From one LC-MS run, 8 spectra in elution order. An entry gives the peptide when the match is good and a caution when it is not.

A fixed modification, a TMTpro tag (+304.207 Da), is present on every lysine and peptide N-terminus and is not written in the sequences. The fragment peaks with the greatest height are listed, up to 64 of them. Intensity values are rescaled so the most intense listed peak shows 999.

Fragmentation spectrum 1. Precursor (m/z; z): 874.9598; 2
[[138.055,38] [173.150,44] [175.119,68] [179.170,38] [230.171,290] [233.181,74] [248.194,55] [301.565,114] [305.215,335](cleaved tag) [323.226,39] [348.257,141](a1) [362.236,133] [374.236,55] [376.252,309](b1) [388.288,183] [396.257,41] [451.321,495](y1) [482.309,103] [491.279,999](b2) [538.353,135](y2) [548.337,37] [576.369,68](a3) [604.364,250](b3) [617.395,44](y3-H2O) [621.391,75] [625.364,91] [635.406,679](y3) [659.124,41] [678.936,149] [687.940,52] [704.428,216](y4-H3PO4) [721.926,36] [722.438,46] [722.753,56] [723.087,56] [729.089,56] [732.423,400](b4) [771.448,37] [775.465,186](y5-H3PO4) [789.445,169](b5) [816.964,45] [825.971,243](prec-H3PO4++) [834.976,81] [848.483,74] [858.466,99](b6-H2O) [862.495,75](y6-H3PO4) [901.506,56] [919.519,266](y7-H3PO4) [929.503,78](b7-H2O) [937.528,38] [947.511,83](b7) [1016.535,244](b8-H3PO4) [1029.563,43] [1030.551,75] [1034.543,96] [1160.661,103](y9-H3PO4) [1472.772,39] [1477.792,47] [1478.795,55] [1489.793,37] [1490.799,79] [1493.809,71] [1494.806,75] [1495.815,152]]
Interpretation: ADLQGSAS(ph)PSK, 0.98
Precursor mass error: +2.7 ppm; Intensity explained: 65%; Neutral mass: 1747.905 Da; Order not shown by the fragments: S6-A7

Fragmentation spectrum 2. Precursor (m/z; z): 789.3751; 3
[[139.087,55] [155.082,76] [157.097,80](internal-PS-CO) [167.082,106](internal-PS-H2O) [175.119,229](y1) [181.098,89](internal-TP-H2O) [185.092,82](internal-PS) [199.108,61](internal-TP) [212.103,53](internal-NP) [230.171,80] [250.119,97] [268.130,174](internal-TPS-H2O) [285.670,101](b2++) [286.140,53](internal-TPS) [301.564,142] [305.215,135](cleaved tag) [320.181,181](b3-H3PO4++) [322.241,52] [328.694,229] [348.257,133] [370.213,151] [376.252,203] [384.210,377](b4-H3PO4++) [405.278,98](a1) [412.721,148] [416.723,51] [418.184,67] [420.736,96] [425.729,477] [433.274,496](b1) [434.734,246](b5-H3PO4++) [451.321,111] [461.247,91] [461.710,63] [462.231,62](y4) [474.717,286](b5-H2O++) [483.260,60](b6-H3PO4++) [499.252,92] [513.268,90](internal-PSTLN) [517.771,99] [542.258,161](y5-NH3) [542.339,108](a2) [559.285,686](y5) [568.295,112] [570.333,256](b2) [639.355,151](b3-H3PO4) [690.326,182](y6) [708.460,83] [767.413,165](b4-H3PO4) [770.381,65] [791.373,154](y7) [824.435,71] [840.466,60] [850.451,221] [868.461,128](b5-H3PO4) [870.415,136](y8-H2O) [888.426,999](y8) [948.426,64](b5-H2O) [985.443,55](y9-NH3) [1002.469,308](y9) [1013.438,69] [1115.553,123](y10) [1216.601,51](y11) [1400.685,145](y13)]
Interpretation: QHS(ph)QTPSTLNPTMPASER, 0.99
Precursor mass error: -1.0 ppm; Intensity explained: 68%; Neutral mass: 2365.103 Da; Order not shown by the fragments: S3-T5, P6-S7, A15-E17

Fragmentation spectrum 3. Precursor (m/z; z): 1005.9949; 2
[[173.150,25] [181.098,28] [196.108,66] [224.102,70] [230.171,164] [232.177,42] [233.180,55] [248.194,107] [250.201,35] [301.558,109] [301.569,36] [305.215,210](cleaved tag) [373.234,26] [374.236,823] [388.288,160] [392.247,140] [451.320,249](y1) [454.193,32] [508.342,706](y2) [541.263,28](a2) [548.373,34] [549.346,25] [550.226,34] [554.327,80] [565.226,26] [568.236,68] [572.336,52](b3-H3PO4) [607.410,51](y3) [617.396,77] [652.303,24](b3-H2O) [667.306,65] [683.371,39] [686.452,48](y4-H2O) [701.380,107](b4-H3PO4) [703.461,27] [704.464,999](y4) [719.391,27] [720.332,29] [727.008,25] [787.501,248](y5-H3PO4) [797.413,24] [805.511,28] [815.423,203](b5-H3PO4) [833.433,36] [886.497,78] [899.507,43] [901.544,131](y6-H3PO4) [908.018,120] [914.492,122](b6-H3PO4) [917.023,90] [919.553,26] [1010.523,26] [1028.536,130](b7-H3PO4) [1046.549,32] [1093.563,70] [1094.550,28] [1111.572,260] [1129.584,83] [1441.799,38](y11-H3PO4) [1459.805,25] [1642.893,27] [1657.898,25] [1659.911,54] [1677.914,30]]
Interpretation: S(ph)PTENVNT(ph)PVGK, 0.95
Precursor mass error: +1.5 ppm; Intensity explained: 48%; Neutral mass: 2009.975 Da; Order not shown by the fragments: S1-T8

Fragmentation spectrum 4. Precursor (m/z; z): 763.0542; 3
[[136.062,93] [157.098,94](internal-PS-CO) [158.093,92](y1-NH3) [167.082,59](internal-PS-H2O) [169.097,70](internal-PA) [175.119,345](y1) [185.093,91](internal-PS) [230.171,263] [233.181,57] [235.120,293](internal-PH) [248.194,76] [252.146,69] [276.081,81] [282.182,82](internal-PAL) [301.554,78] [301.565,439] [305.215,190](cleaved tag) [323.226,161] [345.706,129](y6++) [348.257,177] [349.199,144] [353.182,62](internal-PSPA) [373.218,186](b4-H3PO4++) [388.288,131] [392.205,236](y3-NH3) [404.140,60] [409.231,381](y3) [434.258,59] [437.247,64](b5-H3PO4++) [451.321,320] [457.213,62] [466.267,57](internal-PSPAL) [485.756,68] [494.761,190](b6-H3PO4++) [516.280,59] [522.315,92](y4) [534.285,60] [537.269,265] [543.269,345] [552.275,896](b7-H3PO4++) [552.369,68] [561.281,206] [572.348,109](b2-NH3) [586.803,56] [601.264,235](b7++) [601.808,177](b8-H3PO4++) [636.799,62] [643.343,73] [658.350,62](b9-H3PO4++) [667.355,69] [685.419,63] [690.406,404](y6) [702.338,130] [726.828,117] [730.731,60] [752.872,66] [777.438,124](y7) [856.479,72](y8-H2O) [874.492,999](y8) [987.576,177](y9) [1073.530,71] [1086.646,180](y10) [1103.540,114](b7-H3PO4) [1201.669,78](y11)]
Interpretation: RQSS(ph)QDDVLPSPALPHR, 0.70 / RQS(ph)SQDDVLPSPALPHR, 0.25
Same sequence; the site is what is uncertain.
Neutral mass: 2286.141 Da

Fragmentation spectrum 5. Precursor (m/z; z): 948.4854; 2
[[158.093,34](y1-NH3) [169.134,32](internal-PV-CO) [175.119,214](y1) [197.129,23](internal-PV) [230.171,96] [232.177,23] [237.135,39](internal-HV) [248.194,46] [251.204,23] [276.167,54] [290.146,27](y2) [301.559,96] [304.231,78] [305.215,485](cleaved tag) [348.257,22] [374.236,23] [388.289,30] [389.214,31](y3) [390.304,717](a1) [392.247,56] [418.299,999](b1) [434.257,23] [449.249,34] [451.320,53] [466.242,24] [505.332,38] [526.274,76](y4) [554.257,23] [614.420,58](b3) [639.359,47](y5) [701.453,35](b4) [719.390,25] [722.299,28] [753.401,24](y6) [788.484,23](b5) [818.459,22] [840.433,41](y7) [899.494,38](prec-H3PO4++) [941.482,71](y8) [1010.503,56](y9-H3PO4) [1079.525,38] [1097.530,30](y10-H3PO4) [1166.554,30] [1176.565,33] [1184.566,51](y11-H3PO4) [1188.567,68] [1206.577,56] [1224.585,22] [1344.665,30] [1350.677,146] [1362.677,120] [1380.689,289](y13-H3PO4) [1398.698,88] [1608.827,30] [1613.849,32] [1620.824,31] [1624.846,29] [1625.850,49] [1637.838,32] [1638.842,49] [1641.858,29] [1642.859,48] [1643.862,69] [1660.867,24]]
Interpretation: LPVSSS(ph)TSNLHVDR, 0.95
Precursor mass error: +4.6 ppm; Intensity explained: 65%; Neutral mass: 1894.956 Da; Order not shown by the fragments: P2-V3

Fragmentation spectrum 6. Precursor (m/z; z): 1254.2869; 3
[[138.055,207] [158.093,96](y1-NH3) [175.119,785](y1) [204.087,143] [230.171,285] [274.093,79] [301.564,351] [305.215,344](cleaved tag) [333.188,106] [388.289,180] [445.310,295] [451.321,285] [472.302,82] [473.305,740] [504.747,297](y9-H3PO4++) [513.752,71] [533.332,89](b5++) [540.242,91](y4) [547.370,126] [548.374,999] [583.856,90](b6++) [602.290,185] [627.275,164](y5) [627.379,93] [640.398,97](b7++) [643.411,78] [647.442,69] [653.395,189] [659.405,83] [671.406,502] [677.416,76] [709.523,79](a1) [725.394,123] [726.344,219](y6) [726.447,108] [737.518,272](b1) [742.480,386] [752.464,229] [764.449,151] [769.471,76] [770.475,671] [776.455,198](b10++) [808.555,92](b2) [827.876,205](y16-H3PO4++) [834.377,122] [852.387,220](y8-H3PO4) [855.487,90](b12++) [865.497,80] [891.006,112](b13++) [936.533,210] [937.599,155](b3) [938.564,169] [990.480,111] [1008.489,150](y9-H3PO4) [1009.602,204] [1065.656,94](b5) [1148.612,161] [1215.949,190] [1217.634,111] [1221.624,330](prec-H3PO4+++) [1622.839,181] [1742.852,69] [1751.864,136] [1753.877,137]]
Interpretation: KAEGATLSNATGAVESTSQAGDRGS(ph)VSSYDR, 0.95
Precursor mass error: +5.1 ppm; Intensity explained: 33%; Neutral mass: 3759.839 Da; Order not shown by the fragments: G4-A5, S8-A10, T11-G12, V14-S25, S28-D30

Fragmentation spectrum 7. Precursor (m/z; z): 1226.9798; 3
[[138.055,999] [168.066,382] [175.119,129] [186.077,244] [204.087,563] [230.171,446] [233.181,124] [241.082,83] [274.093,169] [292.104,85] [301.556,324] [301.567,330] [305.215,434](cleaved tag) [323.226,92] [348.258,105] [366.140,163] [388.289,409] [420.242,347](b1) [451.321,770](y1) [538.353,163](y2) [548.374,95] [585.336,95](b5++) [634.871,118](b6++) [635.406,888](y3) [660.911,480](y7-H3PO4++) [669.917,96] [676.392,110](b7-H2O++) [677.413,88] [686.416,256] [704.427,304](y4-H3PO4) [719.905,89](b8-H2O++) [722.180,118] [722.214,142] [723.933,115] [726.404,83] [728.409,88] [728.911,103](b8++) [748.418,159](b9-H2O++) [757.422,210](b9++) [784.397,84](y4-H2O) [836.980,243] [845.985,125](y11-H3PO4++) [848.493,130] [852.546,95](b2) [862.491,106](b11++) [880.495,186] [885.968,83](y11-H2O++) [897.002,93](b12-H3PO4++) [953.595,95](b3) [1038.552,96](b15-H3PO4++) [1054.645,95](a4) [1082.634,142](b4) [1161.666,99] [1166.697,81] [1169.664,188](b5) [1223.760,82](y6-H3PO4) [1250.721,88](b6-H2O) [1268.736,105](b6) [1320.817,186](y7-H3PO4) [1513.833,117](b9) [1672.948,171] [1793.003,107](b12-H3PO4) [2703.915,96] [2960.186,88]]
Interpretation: DKTESVTSGPLS(ph)PEGSPSKS(ph)PSK, 0.95
Precursor mass error: +6.2 ppm; Intensity explained: 47%; Neutral mass: 3677.918 Da; Order not shown by the fragments: T7-S8, P10-L11, S12-S20

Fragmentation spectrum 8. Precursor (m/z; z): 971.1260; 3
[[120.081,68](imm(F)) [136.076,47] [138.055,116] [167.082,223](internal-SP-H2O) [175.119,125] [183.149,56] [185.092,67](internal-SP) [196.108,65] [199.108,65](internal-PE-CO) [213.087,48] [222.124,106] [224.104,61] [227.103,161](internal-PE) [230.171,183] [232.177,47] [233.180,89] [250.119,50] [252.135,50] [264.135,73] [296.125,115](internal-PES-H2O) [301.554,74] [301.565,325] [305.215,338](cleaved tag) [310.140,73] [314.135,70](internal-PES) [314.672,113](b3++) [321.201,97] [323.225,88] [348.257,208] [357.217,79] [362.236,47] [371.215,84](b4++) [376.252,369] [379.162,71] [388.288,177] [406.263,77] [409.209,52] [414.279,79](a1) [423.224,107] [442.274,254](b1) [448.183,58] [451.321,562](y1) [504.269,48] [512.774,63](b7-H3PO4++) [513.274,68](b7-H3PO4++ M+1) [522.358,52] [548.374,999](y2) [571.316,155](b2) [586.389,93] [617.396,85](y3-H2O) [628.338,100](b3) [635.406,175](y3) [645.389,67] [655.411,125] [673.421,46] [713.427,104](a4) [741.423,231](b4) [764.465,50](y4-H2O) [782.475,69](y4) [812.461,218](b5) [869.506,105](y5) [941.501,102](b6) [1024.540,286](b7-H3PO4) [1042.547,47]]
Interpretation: HEGLAET(ph)PETS(ph)PESLSFSPK, 0.55 / HEGLAETPETS(ph)PES(ph)LSFSPK, 0.10 / HEGLAET(ph)PETSPES(ph)LSFSPK, 0.10 / HEGLAET(ph)PET(ph)SPESLSFSPK, 0.10
Same sequence; the site is what is uncertain.
Neutral mass: 2910.356 Da

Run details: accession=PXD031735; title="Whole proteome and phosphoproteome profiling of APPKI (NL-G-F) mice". The material is from Mus musculus. Recorded for this sample: material: brain. Cleavage enzyme: trypsin. The spectra come from Q Exactive HF, and fragmentation was by HCD.